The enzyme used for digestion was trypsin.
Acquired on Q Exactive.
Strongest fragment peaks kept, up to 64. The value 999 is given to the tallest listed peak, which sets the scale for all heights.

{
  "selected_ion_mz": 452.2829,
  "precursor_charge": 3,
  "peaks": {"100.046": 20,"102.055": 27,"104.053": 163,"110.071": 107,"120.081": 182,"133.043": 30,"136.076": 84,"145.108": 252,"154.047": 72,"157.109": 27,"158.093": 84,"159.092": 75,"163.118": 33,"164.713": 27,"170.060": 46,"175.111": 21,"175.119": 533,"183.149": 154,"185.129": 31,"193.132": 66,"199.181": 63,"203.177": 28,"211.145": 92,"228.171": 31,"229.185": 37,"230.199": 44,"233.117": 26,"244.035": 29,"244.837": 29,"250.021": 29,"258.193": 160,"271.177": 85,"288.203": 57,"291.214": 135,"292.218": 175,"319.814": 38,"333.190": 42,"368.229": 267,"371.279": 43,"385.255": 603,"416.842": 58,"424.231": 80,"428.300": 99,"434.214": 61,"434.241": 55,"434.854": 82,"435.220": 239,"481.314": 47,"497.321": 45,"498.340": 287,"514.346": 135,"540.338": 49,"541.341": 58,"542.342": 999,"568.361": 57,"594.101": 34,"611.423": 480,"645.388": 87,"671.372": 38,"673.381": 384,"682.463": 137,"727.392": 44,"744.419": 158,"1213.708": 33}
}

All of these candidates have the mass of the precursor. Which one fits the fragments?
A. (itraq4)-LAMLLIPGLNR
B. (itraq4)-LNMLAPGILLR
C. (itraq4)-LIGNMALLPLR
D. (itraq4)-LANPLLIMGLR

Final answer: C, (itraq4)-LIGNMALLPLR. Compare the matched b and y ions: 2 for A, 3 for B, 13 for C and 3 for D.

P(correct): 99%
Explained peaks: 104.053 = immonium M, 145.108 = whole tag, 157.109 = y1-H2O, 158.093 = y1-NH3, 175.119 = y1, 183.149 = int(LP-CO), 185.129 = int(AL), 193.132 = y3²⁺, 211.145 = int(LP), 230.199 = a1, 258.193 = b1, 271.177 = y2-NH3, 288.203 = y2, 368.229 = y3-NH3, 371.279 = b2, 385.255 = y3, 428.300 = b3, 481.314 = y4-NH3, 498.340 = y4, 514.346 = a4, 542.342 = b4, 611.423 = y5, 645.388 = a5, 673.381 = b5, 682.463 = y6, 727.392 = b6-NH3, 744.419 = b6